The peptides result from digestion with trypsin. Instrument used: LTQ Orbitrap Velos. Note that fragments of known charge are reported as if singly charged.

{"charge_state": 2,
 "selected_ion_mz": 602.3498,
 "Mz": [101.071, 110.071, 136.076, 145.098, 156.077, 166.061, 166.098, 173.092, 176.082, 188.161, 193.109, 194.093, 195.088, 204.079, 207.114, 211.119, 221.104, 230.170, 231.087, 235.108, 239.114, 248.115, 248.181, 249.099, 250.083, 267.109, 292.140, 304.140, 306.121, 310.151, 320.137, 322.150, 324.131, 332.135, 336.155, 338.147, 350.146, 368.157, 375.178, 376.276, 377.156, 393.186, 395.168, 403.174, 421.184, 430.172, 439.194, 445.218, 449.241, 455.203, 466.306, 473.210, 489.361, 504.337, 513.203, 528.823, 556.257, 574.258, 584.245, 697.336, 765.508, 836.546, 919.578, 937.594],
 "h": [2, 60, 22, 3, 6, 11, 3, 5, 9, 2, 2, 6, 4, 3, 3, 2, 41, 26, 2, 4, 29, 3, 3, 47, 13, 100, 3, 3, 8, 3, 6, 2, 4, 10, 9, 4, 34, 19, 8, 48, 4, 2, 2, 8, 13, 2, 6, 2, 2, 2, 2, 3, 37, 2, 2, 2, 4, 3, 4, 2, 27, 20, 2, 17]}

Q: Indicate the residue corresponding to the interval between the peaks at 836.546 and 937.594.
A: Observed difference: 101.048. Matching residue: threonine (T). Residue mass: 101.048.

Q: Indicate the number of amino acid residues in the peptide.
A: A total of 8 residues.

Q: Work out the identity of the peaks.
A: 376.276 (y1) | 489.361 (y2) | 765.508 (y4) | 836.546 (y5) | 937.594 (y6) | 267.109 (b2) | 368.157 (b3) | 439.194 (b4) | 919.578 (y6-18) | 528.823 (y7-18(2+)) | 249.099 (b2-18) | 350.146 (b3-18) | 421.184 (b4-18) | 584.245 (b5-18) | 697.336 (b6-18) | 239.114 (a2) | 145.098 (int(TA-28)) | 173.092 (int(TA)) | 207.114 (int(AY-28)) | 235.108 (int(AY)) | 292.140 (int(HTA-18)) | 310.151 (int(HTA)) | 336.155 (int(TAY)) | 449.241 (int(TAYL)) | 110.071 (immonium H) | 136.076 (immonium Y) | 230.170 (whole tag)

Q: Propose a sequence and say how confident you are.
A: EHTAYLIK[+229.1629] (confidence 0.99)